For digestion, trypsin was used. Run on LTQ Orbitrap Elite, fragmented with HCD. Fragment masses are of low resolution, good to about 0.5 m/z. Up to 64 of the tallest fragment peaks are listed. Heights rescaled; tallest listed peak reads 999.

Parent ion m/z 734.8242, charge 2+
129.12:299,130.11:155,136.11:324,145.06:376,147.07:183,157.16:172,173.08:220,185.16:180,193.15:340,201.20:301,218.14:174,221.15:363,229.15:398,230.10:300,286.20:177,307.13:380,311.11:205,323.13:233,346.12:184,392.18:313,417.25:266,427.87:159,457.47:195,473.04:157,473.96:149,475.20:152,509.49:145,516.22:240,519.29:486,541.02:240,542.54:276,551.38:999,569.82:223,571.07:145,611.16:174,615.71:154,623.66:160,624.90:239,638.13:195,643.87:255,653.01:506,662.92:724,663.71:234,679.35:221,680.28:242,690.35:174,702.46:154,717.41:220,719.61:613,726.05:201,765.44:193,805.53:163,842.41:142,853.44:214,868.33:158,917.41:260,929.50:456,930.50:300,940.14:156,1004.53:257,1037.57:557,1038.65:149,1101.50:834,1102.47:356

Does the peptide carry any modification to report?
Yes, it has oxidation on M9.

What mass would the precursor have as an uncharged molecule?
From (m/z − 1.00728) × 2 we get 1467.634 Da.

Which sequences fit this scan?
GYFPSSQYM[+15.9949]ASSK
Reliability: 0.99
Next best: none close

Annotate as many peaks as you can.
y1-H2O at 129.12 | immonium Y at 136.11 | y1 at 147.07 | a2 at 193.15 | b2 at 221.15 | y4 at 392.18 | y10++ at 551.38 | y11++ at 624.90 | y6 at 702.46 | precursor-H2O++ at 726.05 | y8 at 917.41 | y9 at 1004.53 | y10 at 1101.50 | y10 isotope at 1102.47